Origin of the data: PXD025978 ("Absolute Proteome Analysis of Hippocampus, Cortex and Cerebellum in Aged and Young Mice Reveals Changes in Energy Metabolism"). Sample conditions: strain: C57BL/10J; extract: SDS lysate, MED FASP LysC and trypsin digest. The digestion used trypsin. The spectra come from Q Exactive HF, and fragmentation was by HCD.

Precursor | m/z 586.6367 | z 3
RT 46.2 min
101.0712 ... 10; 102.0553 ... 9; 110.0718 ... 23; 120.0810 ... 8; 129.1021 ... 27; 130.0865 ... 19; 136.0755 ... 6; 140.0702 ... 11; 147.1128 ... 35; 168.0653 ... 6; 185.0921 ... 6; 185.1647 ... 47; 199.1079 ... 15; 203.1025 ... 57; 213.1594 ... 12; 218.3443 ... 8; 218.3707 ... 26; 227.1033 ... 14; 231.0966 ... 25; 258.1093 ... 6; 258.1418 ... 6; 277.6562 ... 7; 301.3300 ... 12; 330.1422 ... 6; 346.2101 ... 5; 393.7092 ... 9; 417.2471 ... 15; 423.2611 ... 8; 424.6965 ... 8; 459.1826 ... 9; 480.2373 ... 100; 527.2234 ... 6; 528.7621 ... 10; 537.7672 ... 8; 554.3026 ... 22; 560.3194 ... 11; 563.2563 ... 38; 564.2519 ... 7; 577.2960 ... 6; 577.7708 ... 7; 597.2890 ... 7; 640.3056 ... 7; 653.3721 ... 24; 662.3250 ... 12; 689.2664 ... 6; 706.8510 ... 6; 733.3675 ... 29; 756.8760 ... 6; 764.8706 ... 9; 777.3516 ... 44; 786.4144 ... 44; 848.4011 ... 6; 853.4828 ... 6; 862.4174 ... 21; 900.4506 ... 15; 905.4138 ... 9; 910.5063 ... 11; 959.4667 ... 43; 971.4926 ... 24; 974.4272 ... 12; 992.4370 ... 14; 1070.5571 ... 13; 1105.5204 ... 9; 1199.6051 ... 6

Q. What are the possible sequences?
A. RYGADVDAGSIVHAAQK
Reliability: 99%

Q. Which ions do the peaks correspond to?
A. {"y1": 147.1128, "y3": 346.2101, "y4": 417.2471, "y5": 554.3026, "y5²⁺": 277.6562, "y6": 653.3721, "y8": 853.4828, "y9": 910.5063, "b5": 563.2563, "b6": 662.3250, "b7": 777.3516, "b8": 848.4011, "b8²⁺": 424.6965, "b9": 905.4138, "b10": 992.4370, "b11": 1105.5204, "b14²⁺": 706.8510, "y1-H2O": 129.1021, "y1-NH3": 130.0865, "y2-NH3": 258.1418, "b10-H2O": 974.4272, "b15-H2O²⁺": 733.3675, "immonium Q": 101.0712, "immonium H": 110.0718, "immonium Y": 136.0755}

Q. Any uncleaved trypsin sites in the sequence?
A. After R1; 1 in total.